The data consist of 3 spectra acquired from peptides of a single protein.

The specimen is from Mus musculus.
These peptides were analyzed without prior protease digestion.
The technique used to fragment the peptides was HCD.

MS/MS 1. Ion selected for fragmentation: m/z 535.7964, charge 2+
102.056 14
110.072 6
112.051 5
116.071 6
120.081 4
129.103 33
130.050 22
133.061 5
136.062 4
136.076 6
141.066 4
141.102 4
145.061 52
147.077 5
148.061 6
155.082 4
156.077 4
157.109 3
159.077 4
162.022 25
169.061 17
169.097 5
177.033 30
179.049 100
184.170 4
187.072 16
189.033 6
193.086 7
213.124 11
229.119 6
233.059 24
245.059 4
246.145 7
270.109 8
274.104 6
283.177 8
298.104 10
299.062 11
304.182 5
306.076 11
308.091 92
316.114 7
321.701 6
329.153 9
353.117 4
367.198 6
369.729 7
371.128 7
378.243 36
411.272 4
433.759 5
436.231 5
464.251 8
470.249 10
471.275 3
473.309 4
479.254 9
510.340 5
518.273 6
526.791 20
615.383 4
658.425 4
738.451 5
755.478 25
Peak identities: 246.145 [y2], 473.309 [y4], 658.425 [y6], 755.478 [y7], 378.243 [y7^2], 471.275 [y9^2], 187.072 [b2], 316.114 [b3], 470.249 [b9^2], 229.119 [y2-NH3], 738.451 [y7-NH3], 369.729 [y7-NH3^2], 433.759 [y8-H2O^2], 169.061 [b2-H2O], 298.104 [b3-H2O], 102.056 [a1], 159.077 [a2], 526.791 [parent-H2O^2], 283.177 [internal-PGK], 411.272 [internal-PGKK], 510.340 [internal-PGKKV]
Candidate peptides:
1. EGEPGKKVNL [confident, 99%]

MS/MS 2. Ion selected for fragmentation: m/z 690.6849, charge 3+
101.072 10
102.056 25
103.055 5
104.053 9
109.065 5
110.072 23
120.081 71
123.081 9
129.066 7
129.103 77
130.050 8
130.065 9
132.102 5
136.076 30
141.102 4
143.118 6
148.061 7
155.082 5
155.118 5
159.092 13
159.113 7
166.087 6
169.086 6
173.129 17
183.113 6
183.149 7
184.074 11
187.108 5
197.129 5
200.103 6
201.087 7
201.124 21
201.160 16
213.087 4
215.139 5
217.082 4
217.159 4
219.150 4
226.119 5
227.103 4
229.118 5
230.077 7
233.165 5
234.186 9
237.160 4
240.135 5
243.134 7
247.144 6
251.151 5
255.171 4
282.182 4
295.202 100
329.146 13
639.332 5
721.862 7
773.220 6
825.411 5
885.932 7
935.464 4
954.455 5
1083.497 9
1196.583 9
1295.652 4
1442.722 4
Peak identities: 639.332 [y6], 825.411 [y7], 954.455 [y8], 1083.497 [y9], 1196.583 [y10], 1295.652 [y11], 1442.722 [y12], 721.862 [y12^2], 885.932 [y15^2], 935.464 [y16^2], 201.124 [b2], 200.103 [y2-H2O], 201.087 [y2-NH3], 183.113 [b2-H2O], 282.182 [b3-H2O], 173.129 [a2], 329.146 [internal-VND], 101.072 [Q immonium], 102.056 [E immonium], 110.072 [H immonium], 120.081 [F immonium], 159.092 [W immonium]
Candidate peptides:
1. LSVNDVFVIEEWGRAHQA [confident, 99%]

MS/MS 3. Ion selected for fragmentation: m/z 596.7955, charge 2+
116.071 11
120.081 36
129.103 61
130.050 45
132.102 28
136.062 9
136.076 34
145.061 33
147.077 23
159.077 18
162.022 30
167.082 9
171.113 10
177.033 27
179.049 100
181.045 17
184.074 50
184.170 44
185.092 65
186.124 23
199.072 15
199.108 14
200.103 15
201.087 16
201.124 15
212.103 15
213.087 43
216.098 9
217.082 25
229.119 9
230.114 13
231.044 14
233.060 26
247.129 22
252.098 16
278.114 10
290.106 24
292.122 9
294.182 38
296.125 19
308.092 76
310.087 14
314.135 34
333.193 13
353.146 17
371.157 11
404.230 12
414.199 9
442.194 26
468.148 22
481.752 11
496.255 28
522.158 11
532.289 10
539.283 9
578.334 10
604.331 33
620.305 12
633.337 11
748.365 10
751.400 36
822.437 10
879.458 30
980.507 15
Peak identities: 132.102 [y1], 247.129 [y2], 604.331 [y6], 751.400 [y7], 822.437 [y8], 879.458 [y9], 980.507 [y10], 539.283 [y11^2], 213.087 [b2], 314.135 [b3], 371.157 [b4], 442.194 [b5], 229.119 [y2-H2O], 481.752 [y10-H2O^2], 296.125 [b3-H2O], 353.146 [b4-H2O], 185.092 [a2], 414.199 [a5], 212.103 [internal-TGA-H2O], 230.114 [internal-TGA], 333.193 [internal-FGK], 404.230 [internal-AFGK], 120.081 [F immonium]
Candidate peptides:
1. DPTGAFGKATDL [confident, 99%]

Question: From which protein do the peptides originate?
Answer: Peroxiredoxin-5, mitochondrial (Prdx5, P99029).

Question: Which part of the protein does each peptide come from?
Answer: EGEPGKKVNL (65-74), LSVNDVFVIEEWGRAHQA (122-139), DPTGAFGKATDL (148-159).

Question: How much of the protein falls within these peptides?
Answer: Sequence coverage is 19% (40 of 210 residues).